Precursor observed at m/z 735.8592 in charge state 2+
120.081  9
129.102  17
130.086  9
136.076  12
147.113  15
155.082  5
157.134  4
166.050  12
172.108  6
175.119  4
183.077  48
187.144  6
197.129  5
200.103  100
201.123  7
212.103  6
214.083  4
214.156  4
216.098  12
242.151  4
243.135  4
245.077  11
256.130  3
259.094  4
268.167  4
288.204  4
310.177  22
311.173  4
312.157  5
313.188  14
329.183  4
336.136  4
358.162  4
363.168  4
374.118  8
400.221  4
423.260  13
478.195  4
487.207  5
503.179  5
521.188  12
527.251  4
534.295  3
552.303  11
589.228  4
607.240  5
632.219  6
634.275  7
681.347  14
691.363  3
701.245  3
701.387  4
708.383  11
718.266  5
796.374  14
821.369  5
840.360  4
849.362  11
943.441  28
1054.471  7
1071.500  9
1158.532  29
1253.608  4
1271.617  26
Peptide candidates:
- AQLSQFDEELYK: 99%
Modified residues: none
Matched intensity: 78%
From protein: Serine--tRNA ligase, cytoplasmic (SARS1, P49591)
Species: Homo sapiens
Observed mass: 1469.704 Da
Residues the ladder does not order: A1-Q2
Interpreted peaks:
120.081 Imm-F
129.102 y1-H2O
130.086 y1-NH3
136.076 Imm-Y
147.113 y1
172.108 a2
183.077 b2-NH3
200.103 b2
201.123 internal LS
214.156 internal QL-CO
216.098 internal SQ
242.151 internal QL
243.135 internal EL
245.077 internal DE
259.094 internal EE
310.177 y2
311.173 internal QLS-H2O
313.188 b3
329.183 internal QLS
363.168 internal SQF
374.118 internal DEE
400.221 b4
423.260 y3
478.195 internal SQFD
487.207 internal DEEL
521.188 internal FDEE
527.251 y8-H2O^2+
534.295 y4-H2O
552.303 y4
681.347 y5
796.374 y6
943.441 y7
1054.471 y8-NH3
1071.500 y8
1158.532 y9
1253.608 y10-H2O
1271.617 y10

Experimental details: Species sampled: Homo sapiens. Tandem mass spectra were obtained by HCD.